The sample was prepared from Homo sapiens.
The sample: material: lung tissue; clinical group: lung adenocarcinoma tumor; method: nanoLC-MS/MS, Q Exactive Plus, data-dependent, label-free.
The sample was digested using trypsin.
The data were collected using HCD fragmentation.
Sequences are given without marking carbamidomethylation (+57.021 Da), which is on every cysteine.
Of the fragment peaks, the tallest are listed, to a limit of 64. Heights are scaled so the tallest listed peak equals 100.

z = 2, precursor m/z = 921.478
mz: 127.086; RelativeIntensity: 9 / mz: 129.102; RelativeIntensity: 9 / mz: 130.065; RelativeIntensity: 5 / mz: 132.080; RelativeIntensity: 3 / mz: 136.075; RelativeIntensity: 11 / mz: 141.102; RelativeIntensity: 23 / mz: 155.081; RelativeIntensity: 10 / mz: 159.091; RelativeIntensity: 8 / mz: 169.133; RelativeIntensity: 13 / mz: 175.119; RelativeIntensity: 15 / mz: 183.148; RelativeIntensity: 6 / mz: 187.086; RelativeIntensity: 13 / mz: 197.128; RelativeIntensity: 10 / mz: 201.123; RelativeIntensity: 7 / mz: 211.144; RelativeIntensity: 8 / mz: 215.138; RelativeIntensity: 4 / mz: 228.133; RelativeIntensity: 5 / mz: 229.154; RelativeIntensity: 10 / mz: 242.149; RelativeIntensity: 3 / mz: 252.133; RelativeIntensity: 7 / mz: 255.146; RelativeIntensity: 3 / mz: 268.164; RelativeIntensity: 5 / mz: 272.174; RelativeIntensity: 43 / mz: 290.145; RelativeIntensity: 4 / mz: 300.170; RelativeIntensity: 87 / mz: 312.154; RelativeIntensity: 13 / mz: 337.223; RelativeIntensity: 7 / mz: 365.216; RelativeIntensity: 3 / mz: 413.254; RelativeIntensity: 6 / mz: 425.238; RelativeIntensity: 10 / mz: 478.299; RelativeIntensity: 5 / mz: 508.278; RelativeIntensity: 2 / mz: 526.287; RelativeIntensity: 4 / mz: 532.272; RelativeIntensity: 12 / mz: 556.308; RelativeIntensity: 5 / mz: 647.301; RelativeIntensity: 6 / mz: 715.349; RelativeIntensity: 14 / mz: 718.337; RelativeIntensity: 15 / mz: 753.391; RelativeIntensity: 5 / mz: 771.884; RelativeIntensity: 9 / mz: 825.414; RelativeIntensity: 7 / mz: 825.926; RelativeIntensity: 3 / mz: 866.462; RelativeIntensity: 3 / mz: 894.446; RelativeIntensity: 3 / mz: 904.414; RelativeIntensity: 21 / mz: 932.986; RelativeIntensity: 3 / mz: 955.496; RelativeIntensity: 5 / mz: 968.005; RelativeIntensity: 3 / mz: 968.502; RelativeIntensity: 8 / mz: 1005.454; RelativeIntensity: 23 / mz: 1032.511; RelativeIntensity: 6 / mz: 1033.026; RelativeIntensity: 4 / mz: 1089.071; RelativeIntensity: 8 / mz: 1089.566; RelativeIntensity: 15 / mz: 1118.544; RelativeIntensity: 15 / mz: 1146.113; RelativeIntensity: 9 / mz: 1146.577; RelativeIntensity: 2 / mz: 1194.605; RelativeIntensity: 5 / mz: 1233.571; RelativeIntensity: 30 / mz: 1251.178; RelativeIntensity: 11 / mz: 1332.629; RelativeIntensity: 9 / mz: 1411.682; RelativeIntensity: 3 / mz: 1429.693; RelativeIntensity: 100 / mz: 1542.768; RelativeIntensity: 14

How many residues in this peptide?
Number of residues: 15.

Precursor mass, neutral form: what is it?
With 1.00728 as the proton mass, (m/z − 1.00728) × 2 = 1840.941 Da.

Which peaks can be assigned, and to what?
- 175.119: y1 +R
- 290.145: y2 +D
- 532.272: y4 +LE
- 647.301: y5 +D
- 718.337: y6 +A
- 904.414: y7 +W
- 1005.454: y8 +T
- 1118.544: y9 +L
- 1233.571: y10 +N(+0.98)
- 1332.629: y11 +V
- 1429.693: y12 +P
- 715.349: y12(2+)
- 1542.768: y13 +L
- 771.884: y13(2+)
- 300.170: b2 +LW
- 413.254: b3 +L
- 1411.682: y12-H2O
- 272.174: a2
- 169.133: internal-PV-CO
- 183.148: internal-LP-CO
- 197.128: internal-PV
- 211.144: internal-LP
- 215.138: internal-LT
- 312.154: internal-PVN(+0.98)
- 425.238: internal-LPVN(+0.98)
- 526.287: internal-PVN(+0.98)LT
- 159.091: W immonium

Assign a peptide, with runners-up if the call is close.
LWLPVN(+0.98)LTWADLEDR (confident, 99%)

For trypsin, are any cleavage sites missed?
No site was missed.

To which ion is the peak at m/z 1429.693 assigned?
m/z 1429.693 is labelled y12, which refers to the last 12 residues (PVNLTWADLEDR), charge 1+.

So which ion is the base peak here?
The signal at m/z 1429.693 corresponds to y12, namely the last 12 residues (PVNLTWADLEDR), charge 1+.

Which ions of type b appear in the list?
b2 and b3.